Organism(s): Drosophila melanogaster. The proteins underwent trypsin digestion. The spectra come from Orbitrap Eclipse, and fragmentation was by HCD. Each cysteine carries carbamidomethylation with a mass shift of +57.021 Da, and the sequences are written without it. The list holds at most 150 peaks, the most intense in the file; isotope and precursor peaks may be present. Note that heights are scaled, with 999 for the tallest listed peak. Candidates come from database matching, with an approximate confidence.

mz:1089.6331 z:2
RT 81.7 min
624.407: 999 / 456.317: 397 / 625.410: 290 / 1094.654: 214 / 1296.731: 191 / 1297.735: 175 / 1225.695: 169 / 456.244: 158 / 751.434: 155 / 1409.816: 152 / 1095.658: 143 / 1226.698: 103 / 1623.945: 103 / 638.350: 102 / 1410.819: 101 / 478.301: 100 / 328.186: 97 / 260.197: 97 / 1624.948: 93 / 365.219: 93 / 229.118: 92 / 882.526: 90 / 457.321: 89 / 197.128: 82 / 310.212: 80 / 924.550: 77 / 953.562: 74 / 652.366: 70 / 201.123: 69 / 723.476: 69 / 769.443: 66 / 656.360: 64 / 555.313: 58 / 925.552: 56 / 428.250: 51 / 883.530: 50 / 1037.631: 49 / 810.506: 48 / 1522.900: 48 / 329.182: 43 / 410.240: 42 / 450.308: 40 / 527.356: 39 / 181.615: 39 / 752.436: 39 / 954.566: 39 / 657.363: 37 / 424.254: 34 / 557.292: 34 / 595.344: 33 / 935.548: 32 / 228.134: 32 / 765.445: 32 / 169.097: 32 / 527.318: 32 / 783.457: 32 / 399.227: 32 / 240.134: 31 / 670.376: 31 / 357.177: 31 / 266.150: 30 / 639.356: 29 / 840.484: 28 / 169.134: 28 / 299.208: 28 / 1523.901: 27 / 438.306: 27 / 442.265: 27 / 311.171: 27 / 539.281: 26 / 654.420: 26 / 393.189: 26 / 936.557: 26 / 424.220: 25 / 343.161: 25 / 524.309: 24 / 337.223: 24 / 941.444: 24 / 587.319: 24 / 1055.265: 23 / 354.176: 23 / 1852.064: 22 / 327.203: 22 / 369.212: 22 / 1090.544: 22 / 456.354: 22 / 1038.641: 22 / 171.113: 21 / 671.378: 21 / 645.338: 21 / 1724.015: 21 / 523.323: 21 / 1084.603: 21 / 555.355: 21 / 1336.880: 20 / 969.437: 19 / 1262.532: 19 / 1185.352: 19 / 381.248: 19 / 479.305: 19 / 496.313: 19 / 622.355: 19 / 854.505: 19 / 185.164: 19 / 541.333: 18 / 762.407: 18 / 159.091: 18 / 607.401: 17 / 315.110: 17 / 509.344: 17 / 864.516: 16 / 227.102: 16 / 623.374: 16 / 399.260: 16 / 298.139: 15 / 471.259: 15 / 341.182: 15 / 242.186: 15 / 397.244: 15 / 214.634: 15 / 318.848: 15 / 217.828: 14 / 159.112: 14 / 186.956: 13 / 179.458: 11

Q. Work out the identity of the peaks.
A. y2 +LK at 260.197; y4 +PV at 456.317; y5 +A at 527.356; y6 +P at 624.407; y7 +V at 723.476; y8 +S at 810.506; y9 +N at 924.550; y10 +I at 1037.631; y11 +G at 1094.654; y12 +M at 1225.695; y13 +A at 1296.731; y14 +L at 1409.816; y15 +L at 1522.900; y16 +T at 1623.945; b2 +DI at 229.118; b3 +V at 328.186; b4 +A at 399.227; b5 +G at 456.244; b6 +V at 555.313; b7 +T at 656.360; b8 +L at 769.443; b9 +L at 882.526; b10 +A at 953.562; b11 +M at 1084.603; y2-H2O at 242.186; y4-H2O at 438.306; b7-H2O at 638.350; b8-H2O at 751.434; b9-H2O at 864.516; b10-H2O at 935.548; a2 at 201.123; a5 at 428.250; a6 at 527.318; internal PA at 169.097; internal VP-CO at 169.134; internal VA at 171.113; internal VP at 197.128; internal IN at 228.134; internal PAP at 266.150; internal PVL at 310.212; internal VAGV at 327.203; internal AGVT at 329.182; internal VPAP at 365.219; internal APVL at 381.248; internal TLLA at 399.260; internal PAPVL at 478.301; y4 isotope at 457.321; internal PAPVL isotope at 479.305; y6 isotope at 625.410; b7-H2O isotope at 639.356; b7 isotope at 657.363; b8-H2O isotope at 752.436; b9 isotope at 883.530; y9 isotope at 925.552; b10-H2O isotope at 936.557; b10 isotope at 954.566; y10 isotope at 1038.641; y11 isotope at 1095.658; y12 isotope at 1226.698; y13 isotope at 1297.735; y14 isotope at 1410.819; y15 isotope at 1523.901; y16 isotope at 1624.948

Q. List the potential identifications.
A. DIVAGVTLLAMGINSVPAPVLK
Probability: 99%
Alternative assignments: n/a

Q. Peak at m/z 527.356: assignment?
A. The annotation at m/z 527.356 is y5, which stands for the last 5 residues (APVLK), charge 1+.